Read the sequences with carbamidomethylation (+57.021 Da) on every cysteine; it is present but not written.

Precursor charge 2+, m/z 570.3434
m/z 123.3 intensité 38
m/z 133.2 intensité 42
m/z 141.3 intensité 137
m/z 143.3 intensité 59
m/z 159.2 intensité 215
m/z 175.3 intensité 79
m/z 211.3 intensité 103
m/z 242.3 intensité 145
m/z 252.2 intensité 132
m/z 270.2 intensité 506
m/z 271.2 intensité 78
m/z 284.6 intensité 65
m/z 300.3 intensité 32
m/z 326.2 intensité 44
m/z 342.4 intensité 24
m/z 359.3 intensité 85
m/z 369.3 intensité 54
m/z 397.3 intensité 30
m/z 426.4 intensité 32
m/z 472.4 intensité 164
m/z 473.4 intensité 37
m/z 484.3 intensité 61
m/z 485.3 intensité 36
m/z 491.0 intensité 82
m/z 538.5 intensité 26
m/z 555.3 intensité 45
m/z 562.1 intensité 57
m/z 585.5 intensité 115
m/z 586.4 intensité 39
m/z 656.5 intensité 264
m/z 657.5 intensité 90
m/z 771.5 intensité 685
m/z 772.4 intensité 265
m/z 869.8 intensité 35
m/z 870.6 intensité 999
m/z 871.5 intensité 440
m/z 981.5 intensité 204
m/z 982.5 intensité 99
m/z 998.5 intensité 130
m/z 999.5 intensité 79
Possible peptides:
- [Acetyl]-VQVDAILALR: fairly high
Formula: C51H90N14O15
Calculated mass: 1138.6710 Da
Share of listed intensity explained: 77%
Bond coverage: 8 of 9
Stretches of unproven order: A8-L9
Assigned peaks:
m/z 123.3 intensité 38 [unknown]
m/z 133.2 intensité 42 [unknown]
m/z 141.3 intensité 137 [unknown]
m/z 143.3 intensité 59 [unknown]
m/z 159.2 intensité 215 [unknown]
m/z 175.3 intensité 79 [y1]
m/z 211.3 intensité 103 [unknown]
m/z 242.3 intensité 145 [a2]
m/z 252.2 intensité 132 [b2-H2O]
m/z 270.2 intensité 506 [b2]
m/z 271.2 intensité 78 [unknown]
m/z 284.6 intensité 65 [unknown]
m/z 300.3 intensité 32 [unknown]
m/z 326.2 intensité 44 [unknown]
m/z 342.4 intensité 24 [y3-NH3]
m/z 359.3 intensité 85 [y3]
m/z 369.3 intensité 54 [b3]
m/z 397.3 intensité 30 [unknown]
m/z 426.4 intensité 32 [unknown]
m/z 472.4 intensité 164 [y4]
m/z 473.4 intensité 37 [y4+i]
m/z 484.3 intensité 61 [b4]
m/z 485.3 intensité 36 [unknown]
m/z 491.0 intensité 82 [y9-H2O^2]
m/z 538.5 intensité 26 [unknown]
m/z 555.3 intensité 45 [b5]
m/z 562.1 intensité 57 [unknown]
m/z 585.5 intensité 115 [y5]
m/z 586.4 intensité 39 [y5+i]
m/z 656.5 intensité 264 [y6]
m/z 657.5 intensité 90 [y6+i]
m/z 771.5 intensité 685 [y7]
m/z 772.4 intensité 265 [y7+i]
m/z 869.8 intensité 35 [unknown]
m/z 870.6 intensité 999 [y8]
m/z 871.5 intensité 440 [y8+i]
m/z 981.5 intensité 204 [unknown]
m/z 982.5 intensité 99 [unknown]
m/z 998.5 intensité 130 [y9]
m/z 999.5 intensité 79 [y9+i]

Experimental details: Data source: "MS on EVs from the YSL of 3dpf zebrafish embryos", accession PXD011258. Taxonomy: Danio rerio. Experimental condition: material: extracellular vesicles. Enzyme used for proteolysis: trypsin. MS2 spectra: HCD, acquired on LTQ Orbitrap. Low-resolution MS/MS; allow 0.5 m/z on fragment masses.